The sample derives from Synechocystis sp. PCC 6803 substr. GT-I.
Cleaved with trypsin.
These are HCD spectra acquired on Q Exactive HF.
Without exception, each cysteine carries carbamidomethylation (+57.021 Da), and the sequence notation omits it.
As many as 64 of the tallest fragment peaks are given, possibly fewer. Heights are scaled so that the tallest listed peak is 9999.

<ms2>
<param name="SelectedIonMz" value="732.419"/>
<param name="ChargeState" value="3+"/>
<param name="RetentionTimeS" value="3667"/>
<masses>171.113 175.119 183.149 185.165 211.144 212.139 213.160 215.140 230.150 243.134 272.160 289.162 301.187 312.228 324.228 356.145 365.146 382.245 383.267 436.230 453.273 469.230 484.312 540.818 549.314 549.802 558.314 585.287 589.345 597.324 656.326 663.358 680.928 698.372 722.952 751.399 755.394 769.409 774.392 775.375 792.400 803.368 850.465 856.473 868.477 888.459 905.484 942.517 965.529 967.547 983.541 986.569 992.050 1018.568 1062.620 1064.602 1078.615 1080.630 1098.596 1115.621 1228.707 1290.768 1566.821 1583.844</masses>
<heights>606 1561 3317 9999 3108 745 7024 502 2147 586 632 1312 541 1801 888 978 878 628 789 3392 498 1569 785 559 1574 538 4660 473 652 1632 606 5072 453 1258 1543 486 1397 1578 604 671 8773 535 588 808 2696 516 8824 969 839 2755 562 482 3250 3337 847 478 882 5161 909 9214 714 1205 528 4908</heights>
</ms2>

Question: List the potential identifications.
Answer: VIVATKPEELPLLENLFNR (confidence 0.99)

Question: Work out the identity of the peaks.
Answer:
internal-VA: 171.113
y1: 175.119
internal-LP-CO: 183.149
a2: 185.165
internal-LP: 211.144
internal-TK-H2O: 212.139
b2: 213.160
internal-EL-CO: 215.140
internal-TK: 230.150
internal-EL: 243.134
internal-VAT: 272.160
y2: 289.162
internal-ATK: 301.187
b3: 312.228
internal-LPL: 324.228
internal-PEE: 356.145
b4: 383.267
y3: 436.230
internal-ELPL: 453.273
internal-PEEL: 469.230
b5: 484.312
b10²⁺: 540.818
y4: 549.314
y9-NH3²⁺: 549.802
y9²⁺: 558.314
b11²⁺: 589.345
y5: 663.358
y6-H2O: 774.392
y6-NH3: 775.375
y6: 792.400
y14²⁺: 856.473
y7-NH3: 888.459
y7: 905.484
y16²⁺: 942.517
b9: 967.547
y17-NH3²⁺: 983.541
y17²⁺: 992.050
y8: 1018.568
b10-H2O: 1062.620
b10: 1080.630
y9-NH3: 1098.596
y9: 1115.621
y10: 1228.707
b12: 1290.768
y13-NH3: 1566.821
y13: 1583.844

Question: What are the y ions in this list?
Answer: y1, y2, y3, y4, y5, y6, y7, y8, y9, y10, y13, y14, y16 and y17.

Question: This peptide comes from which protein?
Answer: Sll1495 protein (sll1495, P74590), residues 92 to 110.

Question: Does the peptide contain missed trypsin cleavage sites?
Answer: It has none.